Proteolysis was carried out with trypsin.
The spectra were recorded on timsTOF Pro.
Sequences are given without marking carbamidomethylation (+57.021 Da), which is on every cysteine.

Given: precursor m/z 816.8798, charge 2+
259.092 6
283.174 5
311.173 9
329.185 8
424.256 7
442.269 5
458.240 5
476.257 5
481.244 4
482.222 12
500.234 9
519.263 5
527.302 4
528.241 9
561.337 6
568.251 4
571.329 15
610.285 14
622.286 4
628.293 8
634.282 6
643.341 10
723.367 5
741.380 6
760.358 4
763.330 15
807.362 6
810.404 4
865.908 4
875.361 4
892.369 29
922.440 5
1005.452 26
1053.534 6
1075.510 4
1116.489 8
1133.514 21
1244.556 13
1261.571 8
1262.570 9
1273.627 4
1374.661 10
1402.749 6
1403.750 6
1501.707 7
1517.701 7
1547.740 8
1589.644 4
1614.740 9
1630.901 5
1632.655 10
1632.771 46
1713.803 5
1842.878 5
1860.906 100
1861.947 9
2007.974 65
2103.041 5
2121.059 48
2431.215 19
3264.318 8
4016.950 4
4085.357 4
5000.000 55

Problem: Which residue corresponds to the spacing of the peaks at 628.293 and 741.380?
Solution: Peak-to-peak difference 113.087; matches leucine or isoleucine (L/I), residue mass 113.084.

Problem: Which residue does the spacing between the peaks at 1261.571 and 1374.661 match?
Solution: Observed 113.090, residue mass 113.084, matched to leucine or isoleucine (L/I).

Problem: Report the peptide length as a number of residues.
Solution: 13 residues in total.

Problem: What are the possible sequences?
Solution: EELQQLEEDDWAK
Match probability: 99%

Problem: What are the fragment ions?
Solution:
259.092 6 b2
283.174 5 none
311.173 9 none
329.185 8 none
424.256 7 none
442.269 5 none
458.240 5 none
476.257 5 none
481.244 4 none
482.222 12 b4-H2O
500.234 9 b4
519.263 5 y4
527.302 4 none
528.241 9 none
561.337 6 none
568.251 4 none
571.329 15 none
610.285 14 b5-H2O
622.286 4 y10-H2O++
628.293 8 b5
634.282 6 y5
643.341 10 none
723.367 5 b6-H2O
741.380 6 b6
760.358 4 none
763.330 15 y6
807.362 6 none
810.404 4 none
865.908 4 none
875.361 4 none
892.369 29 y7
922.440 5 none
1005.452 26 y8
1053.534 6 none
1075.510 4 none
1116.489 8 y9-NH3
1133.514 21 y9
1244.556 13 y10-NH3
1261.571 8 y10
1262.570 9 y10 isotope
1273.627 4 none
1374.661 10 y11
1402.749 6 none
1403.750 6 none
1501.707 7 none
1517.701 7 none
1547.740 8 none
1589.644 4 none
1614.740 9 none
1630.901 5 none
1632.655 10 none
1632.771 46 none
1713.803 5 none
1842.878 5 none
1860.906 100 none
1861.947 9 none
2007.974 65 none
2103.041 5 none
2121.059 48 none
2431.215 19 none
3264.318 8 none
4016.950 4 none
4085.357 4 none
5000.000 55 none

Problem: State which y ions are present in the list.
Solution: y4, y5, y6, y7, y8, y9, y10 and y11.

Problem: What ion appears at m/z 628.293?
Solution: m/z 628.293 is identified as b5, representing the first 5 residues (EELQQ), charge 1+.

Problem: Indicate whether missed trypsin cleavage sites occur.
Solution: Missed sites: 0.